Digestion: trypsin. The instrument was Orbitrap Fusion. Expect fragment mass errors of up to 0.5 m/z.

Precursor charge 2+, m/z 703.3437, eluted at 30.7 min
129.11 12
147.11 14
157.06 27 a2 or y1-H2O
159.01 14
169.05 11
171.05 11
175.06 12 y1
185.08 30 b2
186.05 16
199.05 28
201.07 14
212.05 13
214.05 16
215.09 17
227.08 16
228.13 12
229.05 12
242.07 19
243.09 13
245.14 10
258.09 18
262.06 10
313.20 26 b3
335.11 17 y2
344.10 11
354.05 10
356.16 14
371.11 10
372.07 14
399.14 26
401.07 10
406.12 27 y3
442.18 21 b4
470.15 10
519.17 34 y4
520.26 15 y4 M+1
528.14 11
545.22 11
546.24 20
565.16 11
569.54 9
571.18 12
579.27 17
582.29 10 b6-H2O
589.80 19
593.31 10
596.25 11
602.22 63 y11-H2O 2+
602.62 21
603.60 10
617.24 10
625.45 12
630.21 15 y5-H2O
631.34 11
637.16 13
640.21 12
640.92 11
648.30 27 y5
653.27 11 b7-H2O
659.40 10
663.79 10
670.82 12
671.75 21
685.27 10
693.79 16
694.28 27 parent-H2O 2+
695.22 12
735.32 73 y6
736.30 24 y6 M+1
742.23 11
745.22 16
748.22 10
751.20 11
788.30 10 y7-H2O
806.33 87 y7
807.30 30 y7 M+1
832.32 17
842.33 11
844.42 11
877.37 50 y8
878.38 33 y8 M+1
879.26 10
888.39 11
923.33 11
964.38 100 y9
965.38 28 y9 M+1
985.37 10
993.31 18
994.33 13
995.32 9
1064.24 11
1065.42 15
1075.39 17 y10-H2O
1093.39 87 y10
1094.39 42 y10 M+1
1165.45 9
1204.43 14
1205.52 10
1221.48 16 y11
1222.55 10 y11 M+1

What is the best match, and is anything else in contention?
ALQESAASELAC[+57.0215]R - firm

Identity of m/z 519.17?
m/z: 519.17 | Ion: y4 | Description: the last 4 residues (LACR), charge 1+

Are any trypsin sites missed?
No missed cleavages.

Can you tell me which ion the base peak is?
Assignment for m/z 964.38: y9, i.e. the last 9 residues (SAASELACR), charge 1+.